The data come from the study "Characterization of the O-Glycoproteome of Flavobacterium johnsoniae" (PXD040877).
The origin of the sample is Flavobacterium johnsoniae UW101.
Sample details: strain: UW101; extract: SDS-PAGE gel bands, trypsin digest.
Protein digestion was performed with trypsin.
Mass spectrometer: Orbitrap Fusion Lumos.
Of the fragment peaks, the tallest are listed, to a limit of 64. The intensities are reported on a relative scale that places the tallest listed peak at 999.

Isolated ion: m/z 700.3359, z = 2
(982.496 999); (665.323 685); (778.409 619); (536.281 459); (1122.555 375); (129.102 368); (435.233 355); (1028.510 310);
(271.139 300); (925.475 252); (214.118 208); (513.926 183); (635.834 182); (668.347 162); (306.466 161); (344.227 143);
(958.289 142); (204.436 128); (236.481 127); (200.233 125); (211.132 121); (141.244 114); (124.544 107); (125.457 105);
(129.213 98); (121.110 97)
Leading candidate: VNGM[Oxidation]GFIETPYR
Confidence: near certain
Modified residues: oxidation on M4
Theoretical neutral mass: 1398.6602 Da
Mass error: -2.1 ppm
Backbone bonds with an ion: 8 of 11
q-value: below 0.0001
Protein: DNA-directed RNA polymerase subunit beta (rpoB, A5FIJ3)
Protein positions: 541-552
Species: Flavobacterium johnsoniae
Precursor neutral mass: 1398.657 Da
Fragment matches: 435.233 y3, 536.281 y4, 665.323 y5, 778.409 y6, 925.475 y7, 982.496 y8, 214.118 b2, 271.139 b3, 1122.555 y10-CH4SO